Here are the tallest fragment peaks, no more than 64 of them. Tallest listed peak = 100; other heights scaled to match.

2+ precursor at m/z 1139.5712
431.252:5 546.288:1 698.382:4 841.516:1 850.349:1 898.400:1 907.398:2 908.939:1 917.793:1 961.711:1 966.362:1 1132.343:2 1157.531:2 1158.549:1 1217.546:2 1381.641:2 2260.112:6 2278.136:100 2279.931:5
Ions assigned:
546.288,y5
698.382,b6
2278.136,prec
Suggested sequence: NVNKLESIYNQDQVSDIGNK (weak, 60%); else anything else (weak, 40%)
Precursor neutral mass: 2277.128 Da

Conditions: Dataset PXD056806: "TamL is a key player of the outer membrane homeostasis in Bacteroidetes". Sample origin: Flavobacterium johnsoniae. Sample details: medium: CYE medium. The digestion used trypsin. Mass spectrometer used: timsTOF Pro.